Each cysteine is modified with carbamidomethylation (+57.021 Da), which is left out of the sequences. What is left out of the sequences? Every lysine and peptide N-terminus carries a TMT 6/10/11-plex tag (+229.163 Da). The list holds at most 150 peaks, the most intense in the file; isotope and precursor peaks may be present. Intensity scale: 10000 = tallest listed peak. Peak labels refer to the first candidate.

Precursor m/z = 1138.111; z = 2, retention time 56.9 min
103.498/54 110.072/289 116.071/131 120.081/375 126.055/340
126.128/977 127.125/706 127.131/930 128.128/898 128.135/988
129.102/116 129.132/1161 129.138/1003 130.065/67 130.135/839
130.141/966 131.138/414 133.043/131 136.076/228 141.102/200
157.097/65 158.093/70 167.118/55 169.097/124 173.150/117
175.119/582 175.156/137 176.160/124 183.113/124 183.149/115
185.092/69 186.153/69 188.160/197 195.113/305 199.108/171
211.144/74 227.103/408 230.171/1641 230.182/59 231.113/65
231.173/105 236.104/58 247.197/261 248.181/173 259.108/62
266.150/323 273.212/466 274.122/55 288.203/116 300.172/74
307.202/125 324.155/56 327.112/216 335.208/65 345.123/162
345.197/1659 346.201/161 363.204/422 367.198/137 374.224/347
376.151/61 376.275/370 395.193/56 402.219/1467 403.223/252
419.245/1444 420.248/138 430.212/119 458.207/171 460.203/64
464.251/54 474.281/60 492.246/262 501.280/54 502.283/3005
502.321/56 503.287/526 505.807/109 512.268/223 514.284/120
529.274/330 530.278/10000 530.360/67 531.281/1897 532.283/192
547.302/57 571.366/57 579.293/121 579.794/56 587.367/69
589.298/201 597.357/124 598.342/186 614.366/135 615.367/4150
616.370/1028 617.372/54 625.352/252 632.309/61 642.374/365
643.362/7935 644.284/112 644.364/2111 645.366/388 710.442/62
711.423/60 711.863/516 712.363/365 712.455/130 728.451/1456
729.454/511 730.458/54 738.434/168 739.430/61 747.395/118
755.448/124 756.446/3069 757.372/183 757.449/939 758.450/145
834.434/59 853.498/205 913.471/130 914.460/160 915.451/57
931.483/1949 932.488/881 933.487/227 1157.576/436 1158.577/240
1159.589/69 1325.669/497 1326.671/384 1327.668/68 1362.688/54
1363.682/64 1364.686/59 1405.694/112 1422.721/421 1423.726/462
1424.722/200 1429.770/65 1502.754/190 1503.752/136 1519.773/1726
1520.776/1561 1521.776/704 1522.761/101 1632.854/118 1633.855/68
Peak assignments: 175.119 y1 | 288.203 y2 | 474.281 y3 | 587.367 y4 | 747.395 y5 | 834.434 y6 | 931.483 y7 | 1157.576 y9 | 579.293 y9(2+) | 1325.669 y11 | 1422.721 y12 | 711.863 y12(2+) | 1519.773 y13 | 1632.854 y14 | 345.197 b1 | 402.219 b2 | 530.278 b3 | 643.362 b4 | 756.446 b5 | 853.498 b6 | 158.093 y1-NH3 | 913.471 y7-H2O | 914.460 y7-NH3 | 1405.694 y12-NH3 | 1502.754 y13-NH3 | 512.268 b3-H2O | 625.352 b4-H2O | 738.434 b5-H2O | 374.224 a2 | 502.283 a3 | 615.367 a4 | 728.451 a5 | 141.102 internal PA-CO | 157.097 internal PS-CO | 167.118 internal PP-CO | 169.097 internal PA | 183.149 internal LP-CO | 185.092 internal PS | 195.113 internal PP | 199.108 internal PE-CO | 211.144 internal LP | 227.103 internal PE | 266.150 internal PPA | 274.122 internal CL | 300.172 internal LW | 324.155 internal PEP | 327.112 internal PSC-H2O | 345.123 internal PSC | 363.204 internal PPPA | 395.193 internal PAPE | 458.207 internal PSCL | 460.203 internal CLW | 492.246 internal PPAPE | 589.298 internal PPPAPE | 644.284 internal PSCLW | 757.372 internal PSCLWL | 133.043 C(cam) immonium | 230.171 whole tag | 126.128 reporter | 127.125 reporter | 127.131 reporter | 128.128 reporter | 128.135 reporter | 129.132 reporter | 129.138 reporter | 130.135 reporter | 130.141 reporter | 131.138 reporter | 231.173 whole tag isotope | 346.201 b1 isotope | 403.223 b2 isotope | 503.287 a3 isotope | 531.281 b3 isotope | 532.283 b3 2nd isotope | 579.794 y9(2+) isotope | 616.370 a4 isotope | 617.372 a4 2nd isotope | 644.364 b4 isotope | 645.366 b4 2nd isotope | 712.363 y12(2+) isotope | 729.454 a5 isotope | 730.458 a5 2nd isotope | 757.449 b5 isotope | 758.450 b5 2nd isotope | 932.488 y7 isotope | 933.487 y7 2nd isotope | 1158.577 y9 isotope | 1159.589 y9 2nd isotope | 1326.671 y11 isotope | 1327.668 y11 2nd isotope | 1423.726 y12 isotope | 1424.722 y12 2nd isotope | 1503.752 y13-NH3 isotope | 1520.776 y13 isotope | 1521.776 y13 2nd isotope | 1633.855 y14 isotope
Top candidate: DGQLLPPPAPEPSCLWLR
Confidence in the match: almost certain, 99%
Close rivals: none
Mods: only the fixed ones | Formula: C101[13C]4H164N25[15N]O28S | Monoisotopic mass: 2274.2034 Da | Intensity explained: 89% | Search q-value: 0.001 | Protein: Striated muscle-specific serine/threonine-protein kinase (Speg, Q62407) | Residues: 81-98 | Taxon: Mus musculus | Precursor neutral mass: 2274.207 Da | Order not shown by the fragments: P8-A9, P10-E11

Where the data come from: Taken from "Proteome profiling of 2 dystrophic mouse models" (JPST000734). Taxonomy: Mus musculus. Sample details: strain: C57BL/6 background; material: tibialis anterior muscle; health: mixed: healthy and Duchenne muscular dystrophy models; multiplexed genotypes: wild type, mdx, mdx52 (3 mice each); fraction: IEF fraction 33. Digestion protease: trypsin. Spectra from Q Exactive, fragmentation method HCD.